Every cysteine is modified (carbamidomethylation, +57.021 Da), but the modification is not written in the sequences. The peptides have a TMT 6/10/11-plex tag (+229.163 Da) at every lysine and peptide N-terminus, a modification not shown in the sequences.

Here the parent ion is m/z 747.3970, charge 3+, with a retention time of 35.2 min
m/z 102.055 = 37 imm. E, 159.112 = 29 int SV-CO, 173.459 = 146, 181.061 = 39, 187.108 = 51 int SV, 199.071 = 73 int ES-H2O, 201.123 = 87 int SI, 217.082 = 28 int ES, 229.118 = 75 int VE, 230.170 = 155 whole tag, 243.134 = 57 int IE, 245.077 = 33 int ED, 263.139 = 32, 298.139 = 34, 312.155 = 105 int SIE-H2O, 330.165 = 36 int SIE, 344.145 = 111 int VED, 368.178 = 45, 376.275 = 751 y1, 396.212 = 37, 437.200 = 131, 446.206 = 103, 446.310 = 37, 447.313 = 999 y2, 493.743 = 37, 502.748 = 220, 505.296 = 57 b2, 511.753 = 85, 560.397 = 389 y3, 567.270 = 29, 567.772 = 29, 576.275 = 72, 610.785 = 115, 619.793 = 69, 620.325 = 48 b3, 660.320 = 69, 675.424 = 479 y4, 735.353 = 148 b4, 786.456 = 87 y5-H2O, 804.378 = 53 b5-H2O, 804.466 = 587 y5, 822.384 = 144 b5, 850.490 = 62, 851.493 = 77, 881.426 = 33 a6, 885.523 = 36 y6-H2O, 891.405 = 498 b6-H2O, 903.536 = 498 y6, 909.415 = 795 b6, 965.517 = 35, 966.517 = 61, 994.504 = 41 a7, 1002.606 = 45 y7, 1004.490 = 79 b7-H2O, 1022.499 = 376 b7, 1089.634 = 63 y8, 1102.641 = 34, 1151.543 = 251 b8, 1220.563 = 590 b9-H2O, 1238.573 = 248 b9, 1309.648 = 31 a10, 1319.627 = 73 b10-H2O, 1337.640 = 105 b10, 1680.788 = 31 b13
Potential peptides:
* FQDDSSIESVVEDLAK [99%]
Mods: only the fixed ones | Chemical formula: C92[13C]8H160N20[15N]2O35 | Bond coverage: 14 of 15 | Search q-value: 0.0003 | Source protein: OTU domain-containing protein 6A (OTUD6A, Q7L8S5) | Protein positions: 66-81 | Organism: Homo sapiens | Precursor neutral mass: 2239.169 Da | Stretches of unproven order: F1-Q2

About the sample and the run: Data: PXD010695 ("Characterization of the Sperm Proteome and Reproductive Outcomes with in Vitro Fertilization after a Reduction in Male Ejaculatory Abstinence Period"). The biological source of the sample is Homo sapiens. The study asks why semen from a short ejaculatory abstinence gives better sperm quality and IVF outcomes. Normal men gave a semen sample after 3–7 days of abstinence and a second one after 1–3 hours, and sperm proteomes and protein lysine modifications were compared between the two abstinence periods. Recorded for this sample: material: sperm from semen; clinical group: normal. For digestion, trypsin was used. The spectra come from Orbitrap Fusion, and fragmentation was by HCD.